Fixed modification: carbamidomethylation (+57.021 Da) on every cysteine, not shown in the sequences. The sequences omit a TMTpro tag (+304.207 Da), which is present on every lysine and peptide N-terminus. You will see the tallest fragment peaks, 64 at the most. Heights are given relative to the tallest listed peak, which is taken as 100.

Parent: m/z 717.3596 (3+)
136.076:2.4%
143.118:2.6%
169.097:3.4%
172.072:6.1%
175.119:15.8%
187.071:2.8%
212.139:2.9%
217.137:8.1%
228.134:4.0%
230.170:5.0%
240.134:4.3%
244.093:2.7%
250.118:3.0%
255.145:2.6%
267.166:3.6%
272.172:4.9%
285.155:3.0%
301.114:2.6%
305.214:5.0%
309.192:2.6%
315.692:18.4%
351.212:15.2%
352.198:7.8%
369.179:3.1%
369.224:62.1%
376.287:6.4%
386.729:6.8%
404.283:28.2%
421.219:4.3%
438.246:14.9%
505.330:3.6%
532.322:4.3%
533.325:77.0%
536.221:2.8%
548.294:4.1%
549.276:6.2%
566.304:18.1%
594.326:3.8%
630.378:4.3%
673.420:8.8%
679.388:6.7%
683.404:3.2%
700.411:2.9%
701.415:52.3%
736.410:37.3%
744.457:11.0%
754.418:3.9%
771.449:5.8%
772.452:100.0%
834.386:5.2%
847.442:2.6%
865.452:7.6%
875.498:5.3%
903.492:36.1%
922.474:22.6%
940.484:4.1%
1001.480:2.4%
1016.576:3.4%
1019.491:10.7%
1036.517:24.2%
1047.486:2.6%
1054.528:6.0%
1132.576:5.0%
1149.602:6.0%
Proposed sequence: VEPAAMLNGEGLQS(ph)PPR - very strong, 99%
Modified residues: phosphorylation on S14
Calculated monoisotopic mass: 2149.0563 Da
Mass error: +0.3 ppm
Protein: Synaptopodin 2-like protein (SYNPO2L, Q9H987)
Fragment ions: {"175.119": "y1", "272.172": "y2", "369.224": "y3", "536.221": "y4", "834.386": "y7", "404.283": "b1", "533.325": "b2", "630.378": "b3", "701.415": "b4", "772.452": "b5", "903.492": "b6", "1016.576": "b7", "255.145": "y2-17", "351.212": "y3-18", "352.198": "y3-17", "438.246": "y4-98", "566.304": "y5-98", "679.388": "y6-98", "736.410": "y7-98", "865.452": "y8-98", "922.474": "y9-98", "1036.517": "y10-98", "1149.602": "y11-98", "683.404": "b4-18", "376.287": "a1", "505.330": "a2", "673.420": "a4", "744.457": "a5", "875.498": "a6", "169.097": "PA internal", "172.072": "NG internal", "187.071": "GE internal", "228.134": "LN internal", "240.134": "PAA internal", "244.093": "GEG internal", "285.155": "LNG internal", "301.114": "NGE internal", "369.179": "EPAA internal", "305.214": "intact tag"}

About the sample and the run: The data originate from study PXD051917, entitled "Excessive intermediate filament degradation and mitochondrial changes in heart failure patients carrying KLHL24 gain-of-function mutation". Source organism: Homo sapiens. The proteins underwent trypsin digestion. Fragment spectra were generated by HCD and measured on Orbitrap Exploris 480.